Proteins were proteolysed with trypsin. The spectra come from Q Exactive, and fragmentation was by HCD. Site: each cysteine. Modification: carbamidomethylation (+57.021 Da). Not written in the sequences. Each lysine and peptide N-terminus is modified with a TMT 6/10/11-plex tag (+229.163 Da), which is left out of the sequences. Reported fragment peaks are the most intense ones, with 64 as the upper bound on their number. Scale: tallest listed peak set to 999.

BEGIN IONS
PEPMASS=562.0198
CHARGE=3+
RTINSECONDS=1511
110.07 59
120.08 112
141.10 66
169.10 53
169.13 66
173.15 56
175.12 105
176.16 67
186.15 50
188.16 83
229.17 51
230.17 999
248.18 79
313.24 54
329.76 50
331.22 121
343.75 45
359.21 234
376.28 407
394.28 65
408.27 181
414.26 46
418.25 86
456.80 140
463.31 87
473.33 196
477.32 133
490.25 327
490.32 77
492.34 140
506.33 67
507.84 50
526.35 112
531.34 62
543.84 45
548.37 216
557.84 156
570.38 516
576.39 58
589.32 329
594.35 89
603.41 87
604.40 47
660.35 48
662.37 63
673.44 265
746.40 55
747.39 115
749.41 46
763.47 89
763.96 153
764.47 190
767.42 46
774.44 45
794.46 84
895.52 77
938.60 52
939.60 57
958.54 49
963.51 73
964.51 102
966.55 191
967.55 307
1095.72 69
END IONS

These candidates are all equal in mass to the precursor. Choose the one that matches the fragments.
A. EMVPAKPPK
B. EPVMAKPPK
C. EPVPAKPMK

(A)
The counts of b and y ions that match are 9 for A, 5 for B and 2 for C.

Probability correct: 0.99
Peak identities:
tag ion	230.17
a1	331.22
b1	359.21
y1	376.28
y2	473.33
b2	490.25
PAK internal	526.35
y6++	548.37
b6++	557.84
y3	570.38
b3	589.32
y6	1095.72